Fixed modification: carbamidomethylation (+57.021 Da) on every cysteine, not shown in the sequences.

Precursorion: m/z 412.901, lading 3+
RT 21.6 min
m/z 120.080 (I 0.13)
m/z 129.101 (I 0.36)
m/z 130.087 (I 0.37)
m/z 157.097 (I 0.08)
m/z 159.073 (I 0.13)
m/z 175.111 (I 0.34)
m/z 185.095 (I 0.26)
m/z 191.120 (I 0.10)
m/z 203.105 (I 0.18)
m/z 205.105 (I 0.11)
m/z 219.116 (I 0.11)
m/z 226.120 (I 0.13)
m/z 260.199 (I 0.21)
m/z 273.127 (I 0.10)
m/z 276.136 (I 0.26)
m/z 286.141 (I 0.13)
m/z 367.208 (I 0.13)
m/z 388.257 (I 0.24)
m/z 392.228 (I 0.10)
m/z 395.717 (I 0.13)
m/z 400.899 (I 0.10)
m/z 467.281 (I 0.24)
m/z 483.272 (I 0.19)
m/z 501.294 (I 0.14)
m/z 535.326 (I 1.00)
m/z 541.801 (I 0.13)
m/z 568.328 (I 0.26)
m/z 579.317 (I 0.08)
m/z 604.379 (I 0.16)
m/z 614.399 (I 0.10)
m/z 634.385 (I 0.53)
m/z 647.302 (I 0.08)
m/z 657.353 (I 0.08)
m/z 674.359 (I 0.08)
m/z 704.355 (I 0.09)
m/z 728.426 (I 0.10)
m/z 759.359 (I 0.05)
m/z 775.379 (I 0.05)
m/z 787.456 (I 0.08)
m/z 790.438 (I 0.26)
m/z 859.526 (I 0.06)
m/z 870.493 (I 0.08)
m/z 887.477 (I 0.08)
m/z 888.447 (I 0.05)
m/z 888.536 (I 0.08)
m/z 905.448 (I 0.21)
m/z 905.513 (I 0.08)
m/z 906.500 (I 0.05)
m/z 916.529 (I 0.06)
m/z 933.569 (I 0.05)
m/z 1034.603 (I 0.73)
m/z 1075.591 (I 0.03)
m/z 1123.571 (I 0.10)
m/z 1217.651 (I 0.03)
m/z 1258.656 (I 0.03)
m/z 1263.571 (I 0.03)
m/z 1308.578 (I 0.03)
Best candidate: TTTGNKVFGALK [99%]
Intensity explained: 58% | Backbone bonds with an ion: 7 of 11 | Order taken from the database: G4-K6, G9-A10, L11-K12
Ion assignments:
m/z 260.199: y2
m/z 388.257: y4
m/z 535.326: y5
m/z 634.385: y6
m/z 467.281: y9 2+
m/z 1034.603: y10
m/z 568.328: y11 2+
m/z 203.105: b2
m/z 129.101: y1-H2O
m/z 130.087: y1-NH3
m/z 916.529: y9-NH3
m/z 185.095: b2-H2O
m/z 286.141: b3-H2O
m/z 175.111: a2
m/z 276.136: FGA internal
m/z 120.080: Imm-F

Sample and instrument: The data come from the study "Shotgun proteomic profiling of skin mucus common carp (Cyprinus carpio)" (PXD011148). organism=Cyprinus carpio. Recorded for this sample: material: skin mucus; treatment: Ichthyophthirius multifiliis exposure by cohabitation; time: 1 day post-exposure; group: exposed 1 day. Proteins were cut into peptides with trypsin. Analysis was carried out on TripleTOF 5600.